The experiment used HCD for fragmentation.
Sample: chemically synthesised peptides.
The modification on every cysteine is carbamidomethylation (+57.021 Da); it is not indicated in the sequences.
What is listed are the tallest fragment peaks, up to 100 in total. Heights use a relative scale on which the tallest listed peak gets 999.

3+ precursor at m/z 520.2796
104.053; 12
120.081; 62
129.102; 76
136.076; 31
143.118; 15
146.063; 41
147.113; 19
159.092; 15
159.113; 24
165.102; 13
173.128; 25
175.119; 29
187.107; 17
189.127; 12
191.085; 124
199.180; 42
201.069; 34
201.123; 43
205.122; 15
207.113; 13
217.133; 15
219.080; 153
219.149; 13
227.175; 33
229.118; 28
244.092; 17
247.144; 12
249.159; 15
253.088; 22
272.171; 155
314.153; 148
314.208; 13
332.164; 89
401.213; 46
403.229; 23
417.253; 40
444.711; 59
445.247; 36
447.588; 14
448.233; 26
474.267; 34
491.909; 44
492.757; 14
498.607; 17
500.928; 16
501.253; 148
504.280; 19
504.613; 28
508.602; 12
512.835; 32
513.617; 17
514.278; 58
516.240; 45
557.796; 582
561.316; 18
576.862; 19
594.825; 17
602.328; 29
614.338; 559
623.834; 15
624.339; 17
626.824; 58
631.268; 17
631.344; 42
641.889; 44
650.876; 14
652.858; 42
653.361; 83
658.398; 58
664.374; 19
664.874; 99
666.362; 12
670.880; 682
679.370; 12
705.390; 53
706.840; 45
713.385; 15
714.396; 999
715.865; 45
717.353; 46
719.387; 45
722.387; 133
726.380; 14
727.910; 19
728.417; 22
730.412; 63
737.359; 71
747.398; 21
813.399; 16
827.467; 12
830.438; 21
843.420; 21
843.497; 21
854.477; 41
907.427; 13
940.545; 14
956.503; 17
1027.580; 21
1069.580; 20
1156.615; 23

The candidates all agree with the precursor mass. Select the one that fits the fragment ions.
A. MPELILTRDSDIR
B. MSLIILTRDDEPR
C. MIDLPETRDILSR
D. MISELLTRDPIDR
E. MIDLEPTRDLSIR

B, namely MSLIILTRDDEPR. Matched fragment ions of the b and y series: 5 for A, 14 for B, 3 for C, 6 for D and 3 for E.

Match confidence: 99%
Assigned peaks:
714.396: y12++
670.880: y11++
557.796: y9++
614.338: y10++
272.171: y2
219.080: b2
314.153: b3-H2O
501.253: y8++
191.085: a2
332.164: b3
444.711: y7++
514.278: parent-H2O+++
705.390: y12-H2O++
401.213: y3
516.240: y4
201.123: SL internal
199.180: LI-CO internal
417.253: a4
445.247: b4
201.069: b2-H2O
227.175: LI internal
175.119: y1
173.128: SL-CO internal
631.268: y5
447.588: y11+++
314.208: SLI internal
104.053: immonium M
Further peaks fit a co-eluting peptide: KPSSGPVCWLCLR, 3+, precursor 520.60. Ions: y3 448.233, y4 561.316, b7 653.361, y5 747.398, y6 907.427